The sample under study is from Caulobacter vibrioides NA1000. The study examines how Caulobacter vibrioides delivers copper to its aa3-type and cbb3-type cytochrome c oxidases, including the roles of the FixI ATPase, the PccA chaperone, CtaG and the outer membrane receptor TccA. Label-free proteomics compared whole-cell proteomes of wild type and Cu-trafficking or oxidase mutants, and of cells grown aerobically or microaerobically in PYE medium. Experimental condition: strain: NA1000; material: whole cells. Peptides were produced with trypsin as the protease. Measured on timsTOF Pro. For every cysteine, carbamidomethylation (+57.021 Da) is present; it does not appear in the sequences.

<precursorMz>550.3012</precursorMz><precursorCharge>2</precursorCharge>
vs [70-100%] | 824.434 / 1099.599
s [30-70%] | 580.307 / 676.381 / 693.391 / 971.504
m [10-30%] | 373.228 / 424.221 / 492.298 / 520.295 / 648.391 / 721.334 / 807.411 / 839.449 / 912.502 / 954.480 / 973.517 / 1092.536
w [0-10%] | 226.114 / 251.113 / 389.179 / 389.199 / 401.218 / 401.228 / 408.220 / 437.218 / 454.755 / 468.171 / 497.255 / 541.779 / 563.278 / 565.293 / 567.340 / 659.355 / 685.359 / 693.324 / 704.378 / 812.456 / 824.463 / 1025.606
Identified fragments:
y3 +YNK	424.221
y5 +GV	580.307
y6 +L	693.391
y7 +M	824.434
y8 +F	971.504
b4	520.295
b6 +GV	676.381
b7 +Y	839.449
y5-NH3	563.278
y7-NH3	807.411
y8-NH3	954.480
b3-H2O	389.199
b6-NH3	659.355
a4	492.298
a6	648.391
parent-NH3 2+	541.779
parent	1099.599
Candidate: KFMLGVYNK [near certain]
Mods: none; Theoretical neutral mass: 1098.5896 Da; Precursor error: -1.6 ppm; Protein's organism: Caulobacter vibrioides; Observed mass: 1098.588 Da